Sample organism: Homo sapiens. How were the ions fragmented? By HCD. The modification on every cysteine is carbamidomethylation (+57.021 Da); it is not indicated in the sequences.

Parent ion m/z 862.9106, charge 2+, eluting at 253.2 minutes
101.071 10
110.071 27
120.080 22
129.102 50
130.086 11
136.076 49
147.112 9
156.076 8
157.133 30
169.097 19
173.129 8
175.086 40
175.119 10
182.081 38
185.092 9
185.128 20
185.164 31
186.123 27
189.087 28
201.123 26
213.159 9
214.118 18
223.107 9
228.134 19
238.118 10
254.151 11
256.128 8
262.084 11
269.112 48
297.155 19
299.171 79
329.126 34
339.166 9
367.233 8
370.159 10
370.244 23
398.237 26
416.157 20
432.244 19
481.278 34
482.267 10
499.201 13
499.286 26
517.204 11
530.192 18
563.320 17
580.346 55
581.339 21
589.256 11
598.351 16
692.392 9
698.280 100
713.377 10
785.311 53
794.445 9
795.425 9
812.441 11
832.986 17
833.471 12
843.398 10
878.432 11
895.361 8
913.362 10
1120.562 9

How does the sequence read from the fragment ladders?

The precursor at m/z 862.9106, charge 2+, has a neutral mass of 1723.807 Da.

y series read C-terminus first; origin at water plus a proton (19.018):
y1 182.081: +163.063 = Y
y2 269.112: +87.031 = S
y3 370.159: +101.047 = T
y4 530.192: +160.033 = C(+57.02)
y6 698.280: +168.088 = possibly A + P (order not shown)
y7 785.311: +87.031 = S
y8 913.362: +128.051 = Q
Difference between MH+ and the last y ion: 811.45 = a gap, not read here

Series: b; read from: N-terminus; start: a proton (1.007):
b2 185.128: +184.121 = possibly A + L/I (order not shown)
b3 299.171: +114.043 = N
b4 398.237: +99.066 = V
b5 499.286: +101.049 = T
b6 598.351: +99.065 = V
b7 713.377: +115.026 = D
b8 812.441: +99.064 = V

These singly charged ions give only part of the sequence: {184.121}NVTVDVQS{168.088}CTSY.

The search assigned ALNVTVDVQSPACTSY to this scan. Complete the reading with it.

The gap of 184.121 is AL, calculated 184.121.
The gap of 168.088 is PA, calculated 168.090.
The whole peptide comes to 1723.809 Da, against 1723.807 measured.

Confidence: 0.99
Peak labels: 101.071 [Q immonium], 136.076 [Y immonium], 157.133 [a2], 169.097 [int. PA], 173.129 [int. VT-CO], 182.081 [y1], 185.092 [int. SP], 185.128 [b2], 186.123 [int. NV-CO], 189.087 [int. TS], 201.123 [int. VT], 214.118 [int. NV], 228.134 [int. LN], 238.118 [int. SPA-H2O], 256.128 [int. SPA], 262.084 [int. CT], 269.112 [y2], 299.171 [b3], 329.126 [int. PAC], 370.159 [y3], 370.244 [a4], 398.237 [b4], 416.157 [int. SPAC], 481.278 [b5-H2O], 499.286 [b5], 517.204 [int. PACTS], 530.192 [y4], 580.346 [b6-H2O], 598.351 [b6], 698.280 [y6], 713.377 [b7], 785.311 [y7], 794.445 [b8-H2O], 795.425 [b8-NH3], 812.441 [b8], 895.361 [y8-H2O], 913.362 [y8]